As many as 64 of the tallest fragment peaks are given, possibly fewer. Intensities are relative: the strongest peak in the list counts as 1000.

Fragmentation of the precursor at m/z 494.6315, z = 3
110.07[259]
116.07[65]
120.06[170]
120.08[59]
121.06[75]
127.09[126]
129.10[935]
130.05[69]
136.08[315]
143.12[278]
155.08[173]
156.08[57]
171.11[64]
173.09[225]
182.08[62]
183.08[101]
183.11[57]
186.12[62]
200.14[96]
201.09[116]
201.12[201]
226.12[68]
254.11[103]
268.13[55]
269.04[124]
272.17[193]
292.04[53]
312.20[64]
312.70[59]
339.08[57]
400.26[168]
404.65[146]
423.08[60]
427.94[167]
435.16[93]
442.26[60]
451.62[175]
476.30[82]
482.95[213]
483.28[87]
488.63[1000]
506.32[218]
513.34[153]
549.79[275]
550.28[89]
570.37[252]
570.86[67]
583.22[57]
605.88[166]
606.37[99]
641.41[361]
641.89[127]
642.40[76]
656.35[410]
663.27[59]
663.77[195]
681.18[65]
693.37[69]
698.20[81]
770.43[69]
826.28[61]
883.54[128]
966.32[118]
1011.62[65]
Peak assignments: 173.09 a2, 183.08 b2-H2O, 201.09 b2, 254.11 b3-H2O, 272.17 y2, 312.70 y5-NH3 2+, 400.26 y3, 427.94 y11 3+, 442.26 y7 2+, 451.62 y12 3+, 488.63 p-H2O 3+, 506.32 y8 2+, 513.34 y4, 570.37 y9 2+, 605.88 b11 2+, 641.41 y5, 642.40 y5 isotope, 770.43 y6, 883.54 y7, 1011.62 y8
Shortlist: {"EAAAKKLEQLKPR": "confident"}
Theoretical neutral mass: 1480.8726 Da; Matched intensity: 39%; Neutral mass: 1480.873 Da; Order taken from the database: P12-R13

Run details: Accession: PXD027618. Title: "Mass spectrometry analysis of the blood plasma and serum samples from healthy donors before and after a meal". organism=Homo sapiens. The sample: material: blood serum; clinical group: healthy; extract: endogenous peptides (below 10 kDa ultrafiltrate, C18 desalted). No enzymatic digestion preceded the measurement of these peptides. Spectra from Q Exactive HF.